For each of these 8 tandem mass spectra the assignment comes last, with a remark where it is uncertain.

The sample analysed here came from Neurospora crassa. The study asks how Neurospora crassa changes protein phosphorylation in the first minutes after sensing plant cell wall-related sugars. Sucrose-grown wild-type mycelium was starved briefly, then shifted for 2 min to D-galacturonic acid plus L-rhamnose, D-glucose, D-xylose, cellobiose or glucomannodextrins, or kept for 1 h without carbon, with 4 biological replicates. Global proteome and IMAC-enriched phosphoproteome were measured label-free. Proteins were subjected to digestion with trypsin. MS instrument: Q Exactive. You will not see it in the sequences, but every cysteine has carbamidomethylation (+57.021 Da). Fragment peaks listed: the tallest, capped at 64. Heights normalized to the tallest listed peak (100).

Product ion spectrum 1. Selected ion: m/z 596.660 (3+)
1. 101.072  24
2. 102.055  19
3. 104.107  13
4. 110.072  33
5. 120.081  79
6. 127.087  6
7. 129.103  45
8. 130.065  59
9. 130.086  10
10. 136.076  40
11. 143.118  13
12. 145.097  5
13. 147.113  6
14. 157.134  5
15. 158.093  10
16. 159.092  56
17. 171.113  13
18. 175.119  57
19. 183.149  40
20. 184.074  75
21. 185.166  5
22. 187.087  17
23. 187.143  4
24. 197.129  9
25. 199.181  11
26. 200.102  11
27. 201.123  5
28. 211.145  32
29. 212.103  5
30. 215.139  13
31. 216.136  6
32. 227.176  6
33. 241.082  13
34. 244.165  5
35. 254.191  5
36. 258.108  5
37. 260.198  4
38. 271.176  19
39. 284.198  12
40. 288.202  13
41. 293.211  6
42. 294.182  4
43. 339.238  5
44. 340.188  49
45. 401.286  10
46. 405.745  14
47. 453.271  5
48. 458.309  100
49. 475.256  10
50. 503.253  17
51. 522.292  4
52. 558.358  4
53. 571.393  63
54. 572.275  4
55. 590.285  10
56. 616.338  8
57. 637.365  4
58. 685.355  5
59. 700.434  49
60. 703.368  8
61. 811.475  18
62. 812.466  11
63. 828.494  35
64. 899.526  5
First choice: no reliable match

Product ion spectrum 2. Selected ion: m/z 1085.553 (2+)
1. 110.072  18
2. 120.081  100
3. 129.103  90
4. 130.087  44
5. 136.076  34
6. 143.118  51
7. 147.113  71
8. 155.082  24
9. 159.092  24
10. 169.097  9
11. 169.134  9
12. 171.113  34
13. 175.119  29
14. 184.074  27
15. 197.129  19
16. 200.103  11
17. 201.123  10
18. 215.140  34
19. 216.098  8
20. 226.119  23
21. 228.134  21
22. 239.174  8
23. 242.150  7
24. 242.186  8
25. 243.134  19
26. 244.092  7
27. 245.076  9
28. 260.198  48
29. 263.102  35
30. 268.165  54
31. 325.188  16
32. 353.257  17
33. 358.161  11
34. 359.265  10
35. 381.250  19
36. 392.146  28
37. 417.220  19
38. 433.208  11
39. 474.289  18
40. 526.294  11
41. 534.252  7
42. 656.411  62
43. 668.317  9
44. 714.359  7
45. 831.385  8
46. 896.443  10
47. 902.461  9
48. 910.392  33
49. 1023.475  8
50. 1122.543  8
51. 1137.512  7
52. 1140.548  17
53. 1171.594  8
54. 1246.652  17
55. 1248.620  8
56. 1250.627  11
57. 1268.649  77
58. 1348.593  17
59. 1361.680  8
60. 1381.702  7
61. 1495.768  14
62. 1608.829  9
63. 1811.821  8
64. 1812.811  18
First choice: GIFDELNLPAGVLYGDDVLK, carrying a sodium ion in place of a proton (+21.982 Da) at an undetermined site
Probability correct: 90%
Matched peaks: 120.081 is Imm-F | 129.103 is y1-H2O | 130.087 is y1-NH3 | 136.076 is Imm-Y | 143.118 is a2 | 147.113 is y1 | 169.097 is PA internal | 171.113 is b2 | 215.140 is EL-CO internal | 226.119 is PAG internal | 228.134 is LN internal | 242.186 is y2-H2O | 243.134 is EL internal | 245.076 is DE internal | 260.198 is y2 | 263.102 is FD internal | 325.188 is NLP internal | 358.161 is DEL internal | 359.265 is y3 | 392.146 is FDE internal | 433.208 is b4 | 474.289 is y4 | 668.317 is y6 | 831.385 is y7 | 902.461 is b8 | 1171.594 is y11 | 1250.627 is y12-H2O | 1268.649 is y12 | 1495.768 is y14 | 1811.821 is b17 | 1812.811 is b17+i

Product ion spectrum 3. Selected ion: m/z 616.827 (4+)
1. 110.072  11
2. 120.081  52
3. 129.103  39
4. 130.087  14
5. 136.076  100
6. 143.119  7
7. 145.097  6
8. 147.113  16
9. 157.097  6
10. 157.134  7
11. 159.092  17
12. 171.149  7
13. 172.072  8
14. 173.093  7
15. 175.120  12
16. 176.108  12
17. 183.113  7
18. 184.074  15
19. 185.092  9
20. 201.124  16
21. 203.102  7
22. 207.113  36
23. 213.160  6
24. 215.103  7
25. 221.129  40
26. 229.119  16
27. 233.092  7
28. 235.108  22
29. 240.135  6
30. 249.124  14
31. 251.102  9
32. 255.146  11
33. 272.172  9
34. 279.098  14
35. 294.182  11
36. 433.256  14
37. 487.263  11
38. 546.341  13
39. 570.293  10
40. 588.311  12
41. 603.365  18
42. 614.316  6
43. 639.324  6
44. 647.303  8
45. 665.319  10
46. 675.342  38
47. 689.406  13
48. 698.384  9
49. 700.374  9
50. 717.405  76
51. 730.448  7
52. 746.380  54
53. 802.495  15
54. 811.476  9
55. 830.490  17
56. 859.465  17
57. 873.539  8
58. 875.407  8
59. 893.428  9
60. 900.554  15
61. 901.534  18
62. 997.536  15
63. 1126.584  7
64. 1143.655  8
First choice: RLYIGNLAYATTEGELKEFFK picked at isotope +1
Probability correct: 99%
Chemical formula: C115H175N27O33; Matched intensity: 59%; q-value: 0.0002
Matched peaks: 120.081 is Imm-F | 129.103 is y1-H2O | 130.087 is y1-NH3 | 136.076 is Imm-Y | 145.097 is AT-CO internal | 147.113 is y1 | 172.072 is GN internal | 173.093 is AT internal | 185.092 is TT-H2O internal | 203.102 is TT internal | 207.113 is AY-CO internal | 221.129 is y3²⁺ | 235.108 is AY internal | 294.182 is y2 | 433.256 is b3 | 546.341 is b4 | 570.293 is y4 | 603.365 is b5 | 614.316 is y10²⁺ | 689.406 is a6 | 698.384 is y5 | 700.374 is b6-NH3 | 717.405 is b6 | 802.495 is a7 | 811.476 is y6 | 830.490 is b7 | 901.534 is b8 | 997.536 is y8 | 1126.584 is y9

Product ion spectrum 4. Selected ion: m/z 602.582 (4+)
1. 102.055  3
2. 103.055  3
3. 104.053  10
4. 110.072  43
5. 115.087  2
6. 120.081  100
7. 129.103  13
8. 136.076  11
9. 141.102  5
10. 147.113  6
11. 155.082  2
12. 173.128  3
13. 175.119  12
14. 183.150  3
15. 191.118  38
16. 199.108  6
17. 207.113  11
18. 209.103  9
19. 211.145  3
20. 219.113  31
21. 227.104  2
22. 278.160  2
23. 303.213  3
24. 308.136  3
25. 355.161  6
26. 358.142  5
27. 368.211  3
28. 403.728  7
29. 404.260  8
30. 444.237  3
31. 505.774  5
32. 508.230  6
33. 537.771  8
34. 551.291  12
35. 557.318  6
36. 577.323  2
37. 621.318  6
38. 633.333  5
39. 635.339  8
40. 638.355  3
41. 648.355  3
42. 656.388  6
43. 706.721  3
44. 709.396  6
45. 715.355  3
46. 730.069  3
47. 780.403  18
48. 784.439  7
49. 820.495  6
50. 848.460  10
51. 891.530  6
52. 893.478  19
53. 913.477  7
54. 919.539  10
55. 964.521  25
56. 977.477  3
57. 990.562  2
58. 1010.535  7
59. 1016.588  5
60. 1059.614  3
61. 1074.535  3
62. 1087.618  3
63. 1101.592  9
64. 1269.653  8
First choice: FAAPSRPLSPLPAHALFNDKTR picked at isotope +1
Probability correct: 90%
Chemical formula: C110H172N32O29; Matched intensity: 60%; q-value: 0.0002
Matched peaks: 110.072 is Imm-H | 120.081 is Imm-F | 175.119 is y1 | 183.150 is PL-CO internal | 191.118 is a2 | 209.103 is AH internal | 211.145 is PL internal | 219.113 is b2 | 404.260 is y3 | 551.291 is y9²⁺ | 633.333 is y5 | 635.339 is y11²⁺ | 730.069 is y20³⁺ | 780.403 is y6 | 893.478 is y7 | 964.521 is y8 | 1101.592 is y9 | 1269.653 is y11

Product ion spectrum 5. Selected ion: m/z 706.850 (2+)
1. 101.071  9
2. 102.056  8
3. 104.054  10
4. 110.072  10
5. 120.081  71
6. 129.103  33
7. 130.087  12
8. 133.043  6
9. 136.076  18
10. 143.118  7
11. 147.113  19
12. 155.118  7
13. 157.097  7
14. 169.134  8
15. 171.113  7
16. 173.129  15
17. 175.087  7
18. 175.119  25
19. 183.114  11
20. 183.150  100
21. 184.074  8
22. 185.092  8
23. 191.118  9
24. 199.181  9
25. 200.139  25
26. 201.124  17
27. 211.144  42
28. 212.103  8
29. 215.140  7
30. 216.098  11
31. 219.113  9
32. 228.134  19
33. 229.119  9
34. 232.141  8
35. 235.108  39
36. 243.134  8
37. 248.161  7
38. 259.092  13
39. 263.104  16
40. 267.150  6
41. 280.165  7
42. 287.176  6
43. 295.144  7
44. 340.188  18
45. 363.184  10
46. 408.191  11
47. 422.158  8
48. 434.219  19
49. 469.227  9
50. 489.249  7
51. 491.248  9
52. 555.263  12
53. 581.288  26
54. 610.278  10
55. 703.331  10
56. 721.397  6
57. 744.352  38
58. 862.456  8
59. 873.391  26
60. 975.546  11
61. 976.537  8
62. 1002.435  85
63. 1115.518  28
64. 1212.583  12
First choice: no peptide assigned

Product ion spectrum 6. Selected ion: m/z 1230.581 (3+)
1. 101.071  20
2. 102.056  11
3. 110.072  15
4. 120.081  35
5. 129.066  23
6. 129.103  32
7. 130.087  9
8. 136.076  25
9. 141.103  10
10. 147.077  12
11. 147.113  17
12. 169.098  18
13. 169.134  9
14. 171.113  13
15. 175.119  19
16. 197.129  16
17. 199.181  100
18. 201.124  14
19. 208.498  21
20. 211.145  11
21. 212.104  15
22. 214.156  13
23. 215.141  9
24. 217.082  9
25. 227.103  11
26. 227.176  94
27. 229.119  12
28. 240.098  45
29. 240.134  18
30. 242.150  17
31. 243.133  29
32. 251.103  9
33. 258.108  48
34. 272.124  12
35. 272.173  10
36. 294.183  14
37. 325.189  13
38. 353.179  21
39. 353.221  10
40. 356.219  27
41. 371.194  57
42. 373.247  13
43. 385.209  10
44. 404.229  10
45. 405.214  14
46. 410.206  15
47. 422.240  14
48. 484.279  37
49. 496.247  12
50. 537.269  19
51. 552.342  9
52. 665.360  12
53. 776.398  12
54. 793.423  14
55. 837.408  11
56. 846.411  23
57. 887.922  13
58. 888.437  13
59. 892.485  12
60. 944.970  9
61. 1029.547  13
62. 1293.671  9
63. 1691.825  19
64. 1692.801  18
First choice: ILEQLGVDYIDESEVLT[+79.9663]PADDTYHVQKDQFK picked at isotope +1
Probability correct: 85%
Chemical formula: C161H247N38O59P; Matched intensity: 76%
Matched peaks: 101.071 is Imm-Q | 102.056 is Imm-E | 110.072 is Imm-H | 120.081 is Imm-F | 129.103 is y1-H2O | 130.087 is y1-NH3 | 136.076 is Imm-Y | 141.103 is PA-CO internal | 147.113 is y1 | 169.098 is PA internal | 171.113 is LG internal | 199.181 is a2 | 201.124 is ID-CO internal | 214.156 is QL-CO internal | 215.141 is LE-CO internal | 217.082 is ES internal | 227.176 is b2 | 229.119 is ID internal | 240.098 is EQ-H2O internal | 242.150 is QL internal | 243.133 is LE internal | 258.108 is EQ internal | 272.124 is GVD internal | 294.183 is y2 | 356.219 is b3 | 371.194 is LEQ internal | 385.209 is LGVD internal | 404.229 is y3-H2O | 405.214 is y3-NH3 | 422.240 is y3 | 484.279 is b4 | 537.269 is y4 | 665.360 is y5 | 776.398 is y6-NH3 | 793.423 is y6 | 837.408 is y14-H2O²⁺ | 846.411 is y14²⁺ | 887.922 is y15-H3PO4²⁺ | 892.485 is y7 | 1029.547 is y8 | 1293.671 is y10 | 1691.825 is y14

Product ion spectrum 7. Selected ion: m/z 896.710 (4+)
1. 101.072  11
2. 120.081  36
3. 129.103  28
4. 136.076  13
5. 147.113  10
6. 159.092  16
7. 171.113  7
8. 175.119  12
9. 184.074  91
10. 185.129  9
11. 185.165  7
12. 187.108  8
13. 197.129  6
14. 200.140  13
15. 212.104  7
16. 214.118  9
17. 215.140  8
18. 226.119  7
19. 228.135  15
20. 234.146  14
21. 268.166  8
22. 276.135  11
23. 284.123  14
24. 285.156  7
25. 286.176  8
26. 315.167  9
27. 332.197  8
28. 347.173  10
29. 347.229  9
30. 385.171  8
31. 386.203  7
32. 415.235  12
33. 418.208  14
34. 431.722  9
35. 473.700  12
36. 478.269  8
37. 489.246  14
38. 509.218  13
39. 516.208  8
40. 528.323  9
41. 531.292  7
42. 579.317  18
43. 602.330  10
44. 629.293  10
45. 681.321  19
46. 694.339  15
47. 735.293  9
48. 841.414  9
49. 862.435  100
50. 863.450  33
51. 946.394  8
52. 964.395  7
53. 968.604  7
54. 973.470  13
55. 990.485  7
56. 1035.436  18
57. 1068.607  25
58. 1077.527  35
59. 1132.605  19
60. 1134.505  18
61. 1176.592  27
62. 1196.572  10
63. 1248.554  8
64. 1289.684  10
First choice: KDM[+15.9949]SDSAQTAVNLGSGLIAGFAAAIVSQPADTMLSK picked at isotope +2
Probability correct: 90%
Chemical formula: C152H253N41O54S2; Matched intensity: 46%
Matched peaks: 101.072 is Imm-Q | 120.081 is Imm-F | 129.103 is y1-H2O | 147.113 is y1 | 214.118 is AAA internal | 226.119 is b2-H2O | 234.146 is y2 | 276.135 is AGF internal | 284.123 is PAD internal | 285.156 is AVN internal | 315.167 is VSQ internal | 347.173 is AGFA internal | 347.229 is y3 | 385.171 is PADT internal | 386.203 is TAVN internal | 431.722 is y8²⁺ | 478.269 is y4 | 579.317 is y5 | 629.293 is PADTML internal | 694.339 is y6 | 862.435 is y8 | 973.470 is y9-NH3 | 990.485 is y9 | 1077.527 is y10 | 1176.592 is y11 | 1289.684 is y12

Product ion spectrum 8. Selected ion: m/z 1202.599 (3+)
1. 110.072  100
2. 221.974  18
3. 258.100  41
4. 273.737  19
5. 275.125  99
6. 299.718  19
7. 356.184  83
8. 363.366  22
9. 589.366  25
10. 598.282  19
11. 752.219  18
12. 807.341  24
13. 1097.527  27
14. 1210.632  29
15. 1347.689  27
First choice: HHVMTFTIEDGLNALSDVIYHLETYDVTTIR picked at isotope +2
Probability correct: 50%
Not ruled out: HHVMTFTIEDGLN[+0.9840]ALSDVIYHLETYDVTTIR picked at isotope +1 [5%]
A deamidated peptide is hard to tell from a heavier isotope of the unmodified one.
Matched peaks for the first candidate: 110.072 is Imm-H | 275.125 is b2 | 356.184 is b3-H2O | 589.366 is y5 | 1210.632 is y10 | 1347.689 is y11